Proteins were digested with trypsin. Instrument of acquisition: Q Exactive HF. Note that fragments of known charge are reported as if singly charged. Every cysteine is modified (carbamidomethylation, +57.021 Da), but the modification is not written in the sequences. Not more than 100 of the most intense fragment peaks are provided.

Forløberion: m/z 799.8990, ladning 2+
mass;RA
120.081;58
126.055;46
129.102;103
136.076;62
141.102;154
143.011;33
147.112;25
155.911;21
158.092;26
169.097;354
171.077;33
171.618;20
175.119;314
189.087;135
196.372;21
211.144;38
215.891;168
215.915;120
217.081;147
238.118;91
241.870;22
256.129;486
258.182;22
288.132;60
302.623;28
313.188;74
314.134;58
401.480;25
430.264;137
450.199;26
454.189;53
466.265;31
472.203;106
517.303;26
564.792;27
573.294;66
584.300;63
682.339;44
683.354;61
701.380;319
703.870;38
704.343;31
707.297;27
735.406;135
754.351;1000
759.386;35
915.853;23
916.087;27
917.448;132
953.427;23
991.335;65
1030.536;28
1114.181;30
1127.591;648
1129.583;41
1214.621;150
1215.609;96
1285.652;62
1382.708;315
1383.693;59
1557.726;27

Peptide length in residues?
16 residues long.

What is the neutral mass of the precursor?
It is 1597.783 Da, since (m/z − 1.00728) × 2 gives that value.

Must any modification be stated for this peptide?
No, there is none to report.

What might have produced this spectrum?
SEPASPISEPSSPSKV
Assignment confidence: confident

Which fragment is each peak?
430.264 y(4); 701.380 y(7); 917.448 y(9); 1030.536 y(10); 1127.591 y(11); 1214.621 y(12); 1285.652 y(13); 1382.708 y(14); 217.081 b(2); 314.134 b(3); 472.203 b(5); 682.339 b(7); 683.354 y(14)-NH3++; 454.189 b(5)-H2O; 189.087 a(2); 238.118 internal PAS-H2O; 256.129 internal PAS; 313.188 internal PSK; 466.265 internal PASPI; 584.300 internal PSSPSK